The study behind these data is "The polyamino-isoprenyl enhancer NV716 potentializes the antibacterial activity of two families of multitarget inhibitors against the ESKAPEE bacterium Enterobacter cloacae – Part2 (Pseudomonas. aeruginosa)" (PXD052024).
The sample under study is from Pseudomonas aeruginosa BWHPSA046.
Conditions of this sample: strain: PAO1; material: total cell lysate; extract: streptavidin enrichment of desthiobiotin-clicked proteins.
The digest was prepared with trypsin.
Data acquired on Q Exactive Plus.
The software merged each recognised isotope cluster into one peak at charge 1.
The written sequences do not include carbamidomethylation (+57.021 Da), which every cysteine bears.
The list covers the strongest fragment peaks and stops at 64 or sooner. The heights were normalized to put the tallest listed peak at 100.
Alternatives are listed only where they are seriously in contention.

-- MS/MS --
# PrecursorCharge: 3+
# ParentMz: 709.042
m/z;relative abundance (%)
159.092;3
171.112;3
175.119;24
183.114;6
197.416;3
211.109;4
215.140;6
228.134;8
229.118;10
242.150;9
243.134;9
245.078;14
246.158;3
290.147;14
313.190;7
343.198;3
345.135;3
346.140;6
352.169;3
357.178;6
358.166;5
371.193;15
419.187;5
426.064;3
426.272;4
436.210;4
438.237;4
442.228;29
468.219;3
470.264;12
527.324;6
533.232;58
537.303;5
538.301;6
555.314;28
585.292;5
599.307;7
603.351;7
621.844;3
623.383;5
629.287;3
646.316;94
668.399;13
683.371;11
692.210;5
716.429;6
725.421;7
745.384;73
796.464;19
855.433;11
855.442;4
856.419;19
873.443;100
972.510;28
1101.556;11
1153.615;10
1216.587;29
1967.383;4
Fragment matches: {"internal LG": 171.112, "y1": 175.119, "a2": 215.140, "internal VQ": 228.134, "internal LD": 229.118, "internal LGA": 242.150, "b2": 243.134, "internal DE": 245.078, "y2": 290.147, "internal QAI": 313.190, "a3": 343.198, "internal EVQ": 357.178, "b3": 371.193, "y3": 419.187, "internal QAIL": 426.272, "b4": 442.228, "y4": 533.232, "b5-H2O": 537.303, "b5": 555.314, "y5-NH3": 629.287, "y5": 646.316, "b6": 668.399, "b7": 725.421, "y6": 745.384, "b8": 796.464, "y7-H2O": 855.433, "y7-NH3": 856.419, "y7": 873.443, "y8": 972.510, "y9": 1101.556, "b11": 1153.615, "y10": 1216.587}
Putative peptide: LEQAILGALDEVQVLNEDR 0.99
Modifications: none
Calculated monoisotopic mass: 2124.1063 Da
Share of listed intensity explained: 84%
Cleavages seen: 17 of 18
From protein: NAD-specific glutamate dehydrogenase (gdhB, Q9HZE0)
Precursor neutral mass: 2124.104 Da